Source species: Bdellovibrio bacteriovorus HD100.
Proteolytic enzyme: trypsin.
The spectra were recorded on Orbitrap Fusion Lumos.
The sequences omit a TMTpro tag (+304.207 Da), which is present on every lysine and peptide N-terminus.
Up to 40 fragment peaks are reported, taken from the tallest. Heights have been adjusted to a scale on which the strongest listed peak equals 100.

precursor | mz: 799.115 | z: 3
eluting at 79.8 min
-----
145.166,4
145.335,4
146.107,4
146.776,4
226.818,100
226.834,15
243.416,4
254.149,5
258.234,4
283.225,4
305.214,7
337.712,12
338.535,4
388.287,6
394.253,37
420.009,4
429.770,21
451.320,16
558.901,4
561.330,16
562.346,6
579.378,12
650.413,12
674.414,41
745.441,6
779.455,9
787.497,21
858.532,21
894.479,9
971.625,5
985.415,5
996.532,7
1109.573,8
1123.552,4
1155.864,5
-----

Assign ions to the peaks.
y1 at 451.320, y2 at 579.378, y3 at 650.413, y4 at 779.455, y5 at 894.479, y7 at 1109.573, b3 at 561.330, b4 at 674.414, b5 at 787.497, b6 at 858.532, b7 at 971.625, y2-NH3 at 562.346, intact tag at 305.214

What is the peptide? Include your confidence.
NAALIALSEVNTDEAQK 99%

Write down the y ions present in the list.
y1, y2, y3, y4, y5 and y7.

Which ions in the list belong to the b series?
b3, b4, b5, b6 and b7.

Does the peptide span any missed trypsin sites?
No site was missed.